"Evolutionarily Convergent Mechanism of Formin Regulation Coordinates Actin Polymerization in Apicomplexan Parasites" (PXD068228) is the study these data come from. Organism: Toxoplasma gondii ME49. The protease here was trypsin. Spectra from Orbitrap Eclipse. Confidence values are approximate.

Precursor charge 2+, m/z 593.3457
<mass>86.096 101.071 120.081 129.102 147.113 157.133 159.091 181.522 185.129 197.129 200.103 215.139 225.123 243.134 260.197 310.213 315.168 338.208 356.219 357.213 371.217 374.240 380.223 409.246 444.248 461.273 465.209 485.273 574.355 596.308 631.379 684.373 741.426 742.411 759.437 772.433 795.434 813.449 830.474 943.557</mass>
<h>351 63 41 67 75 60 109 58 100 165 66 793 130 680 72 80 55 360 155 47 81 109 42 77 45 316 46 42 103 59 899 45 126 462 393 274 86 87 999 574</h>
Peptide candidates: {"ELLAQGLSNLK": "99%"}
Modified residues: none | Elemental formula: C52H92N14O17 | Share of listed intensity explained: 88% | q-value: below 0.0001 | Protein match: Eukaryotic translation initiation factor 3 subunit C (TGME49_294620, S8GL66) | Position in protein: 642-652 | Protein's organism: Toxoplasma gondii | Precursor neutral mass: 1184.677 Da
Interpreted peaks:
mz,ion
147.113,y1
260.197,y2
374.240,y3
461.273,y4
574.355,y5
631.379,y6
759.437,y7
380.223,y7++
830.474,y8
943.557,y9
243.134,b2
356.219,b3
129.102,y1-H2O
357.213,y3-NH3
444.248,y4-NH3
741.426,y7-H2O
742.411,y7-NH3
371.217,y7-H2O++
813.449,y8-NH3
225.123,b2-H2O
338.208,b3-H2O
409.246,b4-H2O
215.139,a2
157.133,int LA-CO
185.129,int LA
200.103,int AQ
315.168,int LSN
86.096,imm L/I
101.071,imm Q